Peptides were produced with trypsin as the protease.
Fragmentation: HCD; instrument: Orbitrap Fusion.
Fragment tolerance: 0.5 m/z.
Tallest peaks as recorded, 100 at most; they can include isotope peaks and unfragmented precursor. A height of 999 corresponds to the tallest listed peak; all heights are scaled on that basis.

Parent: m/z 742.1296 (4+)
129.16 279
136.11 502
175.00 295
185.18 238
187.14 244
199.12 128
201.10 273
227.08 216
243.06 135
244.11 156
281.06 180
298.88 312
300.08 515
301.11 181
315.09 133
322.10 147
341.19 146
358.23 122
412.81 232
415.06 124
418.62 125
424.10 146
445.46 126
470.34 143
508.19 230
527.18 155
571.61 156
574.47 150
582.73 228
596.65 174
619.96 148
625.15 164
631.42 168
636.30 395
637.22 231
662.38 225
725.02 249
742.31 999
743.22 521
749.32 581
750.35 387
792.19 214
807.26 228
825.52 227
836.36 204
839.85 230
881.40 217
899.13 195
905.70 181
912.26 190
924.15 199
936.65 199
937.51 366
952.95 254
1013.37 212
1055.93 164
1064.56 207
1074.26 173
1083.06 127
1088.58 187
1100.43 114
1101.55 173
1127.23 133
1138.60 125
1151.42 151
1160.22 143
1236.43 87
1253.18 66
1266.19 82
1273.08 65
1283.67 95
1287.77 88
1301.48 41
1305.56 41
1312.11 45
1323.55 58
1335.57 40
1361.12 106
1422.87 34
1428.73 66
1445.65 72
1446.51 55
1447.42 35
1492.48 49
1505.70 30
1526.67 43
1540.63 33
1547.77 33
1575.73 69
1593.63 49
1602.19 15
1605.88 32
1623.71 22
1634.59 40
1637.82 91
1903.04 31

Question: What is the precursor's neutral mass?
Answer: It is 2964.489 Da, since (m/z − 1.00728) × 4 gives that value.

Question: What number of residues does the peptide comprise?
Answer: Residue count: 27.

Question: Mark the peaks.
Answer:
136.11 imm(Y)
175.00 y(1)
201.10 b(2)
300.08 b(3)
322.10 y(2)
508.19 y(4)
527.18 b(5)
636.30 y(5)
749.32 y(6)
836.36 b(8)
912.26 y(7)
1013.37 y(8)
1100.43 y(9)
1283.67 y(11)-H2O
1301.48 y(11)
1445.65 y(13)
1446.51 y(13) 13C

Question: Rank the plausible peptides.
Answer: AEVLNPLVNSIQLEGSNSSTYIQDAFR (confident)

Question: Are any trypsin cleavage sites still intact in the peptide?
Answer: None present.

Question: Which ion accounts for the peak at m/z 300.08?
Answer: At m/z 300.08: b(3), corresponding to the first 3 residues (AEV), charge 1+.

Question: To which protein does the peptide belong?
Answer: protein NOXP20 isoform X1 (fam114a1.L, A0A1L8HTP8), residues 480 to 506.